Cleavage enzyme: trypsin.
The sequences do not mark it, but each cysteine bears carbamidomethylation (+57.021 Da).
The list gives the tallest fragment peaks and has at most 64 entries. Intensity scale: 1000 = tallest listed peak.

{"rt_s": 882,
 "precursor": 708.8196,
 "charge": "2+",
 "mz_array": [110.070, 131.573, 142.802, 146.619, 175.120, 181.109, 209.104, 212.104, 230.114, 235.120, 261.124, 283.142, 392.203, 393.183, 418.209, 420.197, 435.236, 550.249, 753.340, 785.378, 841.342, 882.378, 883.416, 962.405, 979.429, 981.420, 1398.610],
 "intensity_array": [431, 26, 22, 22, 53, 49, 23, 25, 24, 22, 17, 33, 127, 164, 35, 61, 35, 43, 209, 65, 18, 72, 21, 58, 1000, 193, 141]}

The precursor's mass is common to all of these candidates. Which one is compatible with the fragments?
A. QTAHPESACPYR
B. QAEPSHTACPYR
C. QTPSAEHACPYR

QTAHPESACPYR, labeled A.

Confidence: very strong, 99%
Peak assignments:
110.070: imm. H
175.120: y_1
181.109: internal AH-CO
209.104: internal AH
212.104: b_2-H2O
230.114: b_2
235.120: internal HP
261.124: internal PY
283.142: b_3-H2O
418.209: y_3-NH3
420.197: b_4-H2O
435.236: y_3
753.340: y_6
882.378: y_7
962.405: y_8-NH3
979.429: y_8